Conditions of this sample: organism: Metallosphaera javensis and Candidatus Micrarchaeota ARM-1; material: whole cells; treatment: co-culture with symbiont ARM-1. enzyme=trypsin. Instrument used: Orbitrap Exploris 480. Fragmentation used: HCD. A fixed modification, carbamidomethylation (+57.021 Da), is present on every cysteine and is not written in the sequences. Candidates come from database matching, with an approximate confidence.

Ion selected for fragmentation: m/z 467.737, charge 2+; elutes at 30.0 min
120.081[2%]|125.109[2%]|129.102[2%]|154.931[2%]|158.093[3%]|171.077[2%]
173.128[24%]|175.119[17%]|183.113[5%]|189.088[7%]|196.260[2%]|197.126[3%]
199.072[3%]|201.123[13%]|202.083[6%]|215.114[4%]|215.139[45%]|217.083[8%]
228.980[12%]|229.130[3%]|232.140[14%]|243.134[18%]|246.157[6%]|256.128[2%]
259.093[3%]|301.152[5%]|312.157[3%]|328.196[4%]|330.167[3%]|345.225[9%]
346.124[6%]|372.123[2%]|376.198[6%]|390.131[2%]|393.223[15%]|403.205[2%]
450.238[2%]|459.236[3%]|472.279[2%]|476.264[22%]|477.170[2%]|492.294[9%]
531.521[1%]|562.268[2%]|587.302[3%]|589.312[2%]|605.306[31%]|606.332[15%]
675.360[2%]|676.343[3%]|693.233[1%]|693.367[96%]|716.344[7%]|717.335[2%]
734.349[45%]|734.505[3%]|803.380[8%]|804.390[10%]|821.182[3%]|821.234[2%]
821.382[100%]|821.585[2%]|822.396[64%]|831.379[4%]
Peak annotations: y1 (175.119), y2 (232.140), y3 (345.225), y4 (476.264), y5 (605.306), y6 (734.349), y7 (821.382), b2 (201.123), b3 (330.167), y1-NH3 (158.093), y2-NH3 (215.114), y3-NH3 (328.196), y4-NH3 (459.236), y5-H2O (587.302), y6-H2O (716.344), b2-H2O (183.113), b3-H2O (312.157), a2 (173.128), int(SE-CO) (189.088), int(SE-H2O) (199.072), int(SE) (217.083), int(EE) (259.093), int(SEE) (346.124), int(EEM-H2O) (372.123), int(EEM) (390.131)
Top hit: ISEEMLGR
Conf.: 99%
Elemental formula: C38H67N11O14S; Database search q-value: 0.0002; Residues the ladder does not order: none